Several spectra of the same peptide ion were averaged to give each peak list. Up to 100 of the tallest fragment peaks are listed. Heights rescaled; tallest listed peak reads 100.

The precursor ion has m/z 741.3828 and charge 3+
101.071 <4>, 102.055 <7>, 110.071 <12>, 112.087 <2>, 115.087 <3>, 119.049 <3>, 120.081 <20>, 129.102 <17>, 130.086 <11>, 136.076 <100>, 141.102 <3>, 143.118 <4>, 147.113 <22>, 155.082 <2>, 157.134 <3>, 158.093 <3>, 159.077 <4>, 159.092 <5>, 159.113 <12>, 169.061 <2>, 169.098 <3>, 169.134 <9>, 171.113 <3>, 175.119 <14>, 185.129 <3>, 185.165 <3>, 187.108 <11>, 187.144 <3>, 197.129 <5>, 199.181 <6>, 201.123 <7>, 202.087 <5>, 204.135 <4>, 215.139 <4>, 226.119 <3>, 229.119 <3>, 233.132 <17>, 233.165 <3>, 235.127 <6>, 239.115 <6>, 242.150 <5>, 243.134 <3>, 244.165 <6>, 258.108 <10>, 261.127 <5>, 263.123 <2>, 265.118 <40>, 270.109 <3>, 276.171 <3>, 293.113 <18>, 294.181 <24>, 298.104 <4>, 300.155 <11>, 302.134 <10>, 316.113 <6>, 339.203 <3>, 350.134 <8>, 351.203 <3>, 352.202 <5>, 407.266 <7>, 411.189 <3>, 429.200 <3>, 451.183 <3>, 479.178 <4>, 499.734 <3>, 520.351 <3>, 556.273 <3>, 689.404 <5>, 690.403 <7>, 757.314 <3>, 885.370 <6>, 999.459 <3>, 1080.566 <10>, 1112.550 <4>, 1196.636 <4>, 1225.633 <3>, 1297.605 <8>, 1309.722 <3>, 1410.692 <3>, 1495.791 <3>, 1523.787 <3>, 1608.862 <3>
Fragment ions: Y immonium at 136.076; a2 at 265.118; y2 at 294.181; y1 at 147.113; F immonium at 120.081; b2 at 293.113; y1-H2O at 129.102; y1-NH3 at 130.086; int. GEI at 300.155; b3 at 350.134; E immonium at 102.055; int. N(+0.98)I-CO at 201.123; y3 at 407.266; int. EGE at 316.113; int. IQ at 242.150; Q immonium at 101.071; int. EGE-H2O at 298.104; y3++ at 204.135; b4 at 479.178; int. EI-CO at 215.139; int. N(+0.98)I at 229.119; int. EI at 243.134; y2-H2O at 276.171; y4 at 520.351; int. EGEI at 429.200; a4 at 451.183; R-NH3 immonium at 112.087; int. PG at 155.082
Peptide: YEGEIIQSDRPGEN(+0.98)ILLFK
Certainty: fair
Not ruled out: YEGEIIQ(+0.98)SDRPGENILLFK (speculative)
Positional isomers that this scan does not fully resolve.

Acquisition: Sample origin: Escherichia coli. The fragments were produced by HCD.